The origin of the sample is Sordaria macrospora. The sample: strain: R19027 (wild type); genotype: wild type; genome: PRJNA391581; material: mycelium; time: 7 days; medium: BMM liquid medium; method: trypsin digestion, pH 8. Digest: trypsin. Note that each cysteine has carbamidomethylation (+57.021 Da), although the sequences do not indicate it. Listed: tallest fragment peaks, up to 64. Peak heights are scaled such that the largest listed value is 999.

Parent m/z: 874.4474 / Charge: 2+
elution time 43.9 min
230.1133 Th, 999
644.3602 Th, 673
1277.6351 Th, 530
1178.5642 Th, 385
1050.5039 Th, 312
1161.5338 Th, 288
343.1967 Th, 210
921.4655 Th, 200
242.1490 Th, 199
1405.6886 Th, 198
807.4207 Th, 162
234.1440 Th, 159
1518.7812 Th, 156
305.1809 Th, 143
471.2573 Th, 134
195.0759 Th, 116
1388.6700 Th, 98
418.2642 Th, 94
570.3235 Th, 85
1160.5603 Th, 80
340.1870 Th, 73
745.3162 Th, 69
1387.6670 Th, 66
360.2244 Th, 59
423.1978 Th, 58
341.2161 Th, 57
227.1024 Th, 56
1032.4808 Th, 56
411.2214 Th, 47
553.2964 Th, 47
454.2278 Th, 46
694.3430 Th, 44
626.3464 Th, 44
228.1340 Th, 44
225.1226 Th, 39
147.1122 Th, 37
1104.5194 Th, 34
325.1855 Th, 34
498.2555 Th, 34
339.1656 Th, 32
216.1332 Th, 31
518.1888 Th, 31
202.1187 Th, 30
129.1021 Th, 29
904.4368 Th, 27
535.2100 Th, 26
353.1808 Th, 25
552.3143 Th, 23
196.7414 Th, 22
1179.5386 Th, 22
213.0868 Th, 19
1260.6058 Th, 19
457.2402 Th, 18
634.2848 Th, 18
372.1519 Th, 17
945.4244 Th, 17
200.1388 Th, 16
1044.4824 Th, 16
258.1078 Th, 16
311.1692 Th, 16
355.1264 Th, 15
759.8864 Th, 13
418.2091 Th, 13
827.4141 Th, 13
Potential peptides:
#1 TQIQVQENYPELASK - 0.99
Molecular formula: C76H122N20O27 | Mass error: +0.8 ppm | Intensity explained: 90% | Bonds covered: 12 of 14 | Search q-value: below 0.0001 | Protein: TOM70 protein (SMACR_07824, A0A8S8ZQ78) | Location: 599-613 | Species: Sordaria macrospora | Order not shown by the fragments: T1-Q2, P10-E11
What each peak is: {"b2": 230.11, "y6": 644.36, "y11": 1277.64, "y10": 1178.56, "y9": 1050.50, "y10-17": 1161.53, "b3": 343.20, "y8": 921.47, "internal-QI": 242.15, "y12": 1405.69, "y7": 807.42, "y2": 234.14, "y13": 1518.78, "y3": 305.18, "b4": 471.26, "y12-17": 1388.67, "y4": 418.26, "b5": 570.32, "y10-18": 1160.56, "internal-PEL": 340.19, "y12-18": 1387.67, "internal-IQV": 341.22, "internal-PE": 227.10, "internal-PELA": 411.22, "b5-17": 553.30, "b4-17": 454.23, "y12-18(2+)": 694.34, "y6-18": 626.35, "internal-QV": 228.13, "y1": 147.11, "b9": 1104.52, "b3-18": 325.19, "internal-PELAS": 498.26, "y2-18": 216.13, "a2": 202.12, "y1-18": 129.10, "y8-17": 904.44, "internal-QENY": 535.21, "b5-18": 552.31, "b2-17": 213.09, "y11-17": 1260.61, "internal-QEN": 372.15, "internal-QV-28": 200.14, "internal-QE": 258.11, "y13(2+)": 759.89, "b7": 827.41}